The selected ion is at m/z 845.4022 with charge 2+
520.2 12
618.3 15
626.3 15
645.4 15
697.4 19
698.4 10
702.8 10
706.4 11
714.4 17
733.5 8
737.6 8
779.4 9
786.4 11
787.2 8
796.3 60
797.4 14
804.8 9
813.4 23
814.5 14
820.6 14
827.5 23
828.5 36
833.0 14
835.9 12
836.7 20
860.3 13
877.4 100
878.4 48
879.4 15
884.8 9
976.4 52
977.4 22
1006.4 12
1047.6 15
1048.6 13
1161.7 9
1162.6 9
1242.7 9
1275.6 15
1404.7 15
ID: VWENNAVGNWNTASK
Est. probability: 99%
Modifications: none
Elemental formula: C74H108N22O24
Monoisotopic mass: 1688.7907 Da
Share of listed intensity explained: 65%
Backbone bonds with an ion: 8 of 14
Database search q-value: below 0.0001
Measured neutral mass: 1688.790 Da
Residues whose order the peaks leave open: V1-W2, G8-N9, N11-K15
Fragment annotation:
520.2 12 y(5)
618.3 15 n/a
626.3 15 b(5)-NH3
645.4 15 n/a
697.4 19 b(6)-NH3
698.4 10 b(6)-NH3 isotope
702.8 10 y(13)++
706.4 11 y(6)
714.4 17 b(6)
733.5 8 n/a
737.6 8 n/a
779.4 9 n/a
786.4 11 n/a
787.2 8 n/a
796.3 60 y(14)++ or b(7)-NH3
797.4 14 n/a
804.8 9 n/a
813.4 23 b(7)
814.5 14 b(7) isotope
820.6 14 n/a
827.5 23 n/a
828.5 36 n/a
833.0 14 n/a
835.9 12 n/a
836.7 20 precursor-H2O++
860.3 13 y(8)-NH3
877.4 100 y(8)
878.4 48 y(8) isotope
879.4 15 n/a
884.8 9 n/a
976.4 52 y(9)
977.4 22 y(9) isotope
1006.4 12 n/a
1047.6 15 y(10)
1048.6 13 n/a
1161.7 9 y(11)
1162.6 9 n/a
1242.7 9 n/a
1275.6 15 y(12)
1404.7 15 y(13)

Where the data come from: Species listed for the study: Bathymodiolus thermophilus and Bathymodiolus azoricus. Enzymatic digestion was performed using trypsin. Low-resolution MS/MS; allow 0.5 m/z on fragment masses.